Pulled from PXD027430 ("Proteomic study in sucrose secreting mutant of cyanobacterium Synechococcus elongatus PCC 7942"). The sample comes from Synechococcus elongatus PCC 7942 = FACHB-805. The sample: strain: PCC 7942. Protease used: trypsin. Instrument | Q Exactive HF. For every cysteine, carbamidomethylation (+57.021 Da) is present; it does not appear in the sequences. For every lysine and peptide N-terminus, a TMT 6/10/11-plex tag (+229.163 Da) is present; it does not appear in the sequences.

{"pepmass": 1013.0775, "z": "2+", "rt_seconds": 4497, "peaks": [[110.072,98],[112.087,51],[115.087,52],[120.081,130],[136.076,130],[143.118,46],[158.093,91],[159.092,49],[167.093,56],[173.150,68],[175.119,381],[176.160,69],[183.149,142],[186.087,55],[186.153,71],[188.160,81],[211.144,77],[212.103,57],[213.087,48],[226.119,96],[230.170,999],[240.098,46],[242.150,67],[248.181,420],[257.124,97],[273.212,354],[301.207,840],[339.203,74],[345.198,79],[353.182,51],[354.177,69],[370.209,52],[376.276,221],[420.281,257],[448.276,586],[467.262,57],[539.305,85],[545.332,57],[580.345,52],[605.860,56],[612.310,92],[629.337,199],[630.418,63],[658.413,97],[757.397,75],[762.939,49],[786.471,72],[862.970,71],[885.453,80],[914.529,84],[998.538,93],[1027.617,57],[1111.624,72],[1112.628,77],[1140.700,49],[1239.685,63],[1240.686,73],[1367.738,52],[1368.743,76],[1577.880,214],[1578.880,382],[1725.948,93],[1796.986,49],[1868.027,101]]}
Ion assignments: y1 +R (175.12), y5 (629.34), y6 +Q (757.40), y7 +Q (885.45), y8 +L (998.54), y9 +L (1111.62), y10 +Q (1239.69), y11 +Q (1367.74), y13 +PI (1577.88), y14++ +F (862.97), b1 +A (301.21), b2 +F (448.28), b3 +P (545.33), b4 +I (658.41), b5 +Q (786.47), b6 +Q (914.53), b7 +L (1027.62), b8 +L (1140.70), y1-NH3 (158.09), y5-NH3 (612.31), a1 (273.21), a2 (420.28), a4 (630.42), internal PI-CO (183.15), internal PI (211.14), internal QP (226.12), internal IQ (242.15), internal QQ (257.12), internal PIQ (339.20), internal QQP (354.18), internal IQQ (370.21), internal PIQQ (467.26), internal PIQQL (580.35), imm. R-NH3 (112.09), imm. F (120.08), whole tag (230.17), y9 M+1 (1112.63), y10 M+1 (1240.69), y11 M+1 (1368.74), y13 M+1 (1578.88)
Possible sequences:
- AFPIQQLLQQPQQTR (prob. 99%)
Mods: only the fixed ones; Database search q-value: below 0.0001; Measured neutral mass: 2024.140 Da